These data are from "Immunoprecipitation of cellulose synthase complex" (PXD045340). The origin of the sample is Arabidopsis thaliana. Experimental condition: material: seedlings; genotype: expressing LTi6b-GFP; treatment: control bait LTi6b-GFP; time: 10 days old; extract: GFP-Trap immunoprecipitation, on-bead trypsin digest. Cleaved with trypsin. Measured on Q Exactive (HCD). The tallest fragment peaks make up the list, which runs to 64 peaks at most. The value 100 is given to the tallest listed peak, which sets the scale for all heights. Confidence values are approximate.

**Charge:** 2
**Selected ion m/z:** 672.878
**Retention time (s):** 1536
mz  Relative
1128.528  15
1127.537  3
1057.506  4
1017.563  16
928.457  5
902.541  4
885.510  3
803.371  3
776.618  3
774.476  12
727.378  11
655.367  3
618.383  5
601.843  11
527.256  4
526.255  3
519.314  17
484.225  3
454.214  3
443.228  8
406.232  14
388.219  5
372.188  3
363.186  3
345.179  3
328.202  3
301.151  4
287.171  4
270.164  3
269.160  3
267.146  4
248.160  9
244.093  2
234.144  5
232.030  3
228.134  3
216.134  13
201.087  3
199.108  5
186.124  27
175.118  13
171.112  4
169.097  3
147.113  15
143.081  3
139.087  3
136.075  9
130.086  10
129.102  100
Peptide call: AAGKDQGVVLGTTK [secure, 99%]
Explained intensity: 61%
Backbone bonds with an ion: 9 of 13
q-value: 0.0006
From protein: Large ribosomal subunit protein eL28y (RPL28C, Q9M0E2)
Location: 61-74
Observed mass: 1343.741 Da
Explained peaks: y1-H2O (129.102), y1-NH3 (130.086), b2 (143.081), y1 (147.113), y2 (248.160), int(GKD) (301.151), b4 (328.202), int(KDQ) (372.188), y4-H2O (388.219), y4 (406.232), b5 (443.228), y5 (519.314), y12^2 (601.843), y6 (618.383), b8 (727.378), y8 (774.476), y9-NH3 (885.510), y9 (902.541), y10 (1017.563)